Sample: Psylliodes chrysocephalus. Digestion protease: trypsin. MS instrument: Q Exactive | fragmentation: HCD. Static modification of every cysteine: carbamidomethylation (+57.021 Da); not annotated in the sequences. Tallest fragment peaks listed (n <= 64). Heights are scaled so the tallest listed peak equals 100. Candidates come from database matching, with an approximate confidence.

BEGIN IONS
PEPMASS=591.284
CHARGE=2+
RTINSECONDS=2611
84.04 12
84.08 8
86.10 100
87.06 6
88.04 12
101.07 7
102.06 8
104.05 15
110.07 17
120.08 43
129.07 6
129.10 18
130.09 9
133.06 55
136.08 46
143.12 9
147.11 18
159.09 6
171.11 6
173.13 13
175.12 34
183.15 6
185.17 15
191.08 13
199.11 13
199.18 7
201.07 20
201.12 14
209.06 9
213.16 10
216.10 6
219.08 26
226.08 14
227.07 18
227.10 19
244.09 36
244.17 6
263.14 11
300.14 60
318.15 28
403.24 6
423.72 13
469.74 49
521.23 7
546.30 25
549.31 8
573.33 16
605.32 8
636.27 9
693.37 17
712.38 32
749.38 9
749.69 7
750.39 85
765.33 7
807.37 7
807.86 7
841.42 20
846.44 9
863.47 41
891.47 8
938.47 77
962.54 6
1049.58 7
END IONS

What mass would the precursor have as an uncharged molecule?
Computed: 1180.553 Da. Method: (m/z − 1.00728) × 2.

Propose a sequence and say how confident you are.
DQPEYNIFR
Posterior probability: 99%
Competing matches: none close

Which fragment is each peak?
y1 +R (175.12) | y4 +NIF (549.31) | y5 +Y (712.38) | y6 +E (841.42) | y7 +P (938.47) | y7++ (469.74) | b2 +DQ (244.09) | b2-H2O (226.08) | b2-NH3 (227.07) | a1 (88.04) | a2 (216.10) | E-H2O immonium (84.04) | L/I immonium (86.10) | N immonium (87.06) | Q immonium (101.07) | E immonium (102.06) | F immonium (120.08) | Y immonium (136.08)
Probable co-eluting peptide: MSVIGFGTGGVR [z=2] - b2 (219.08) | b3 (318.15) | y6 (546.30) | y7 (693.37) | y8 (750.39) | y9 (863.47) | y10 (962.54) | y11 (1049.58)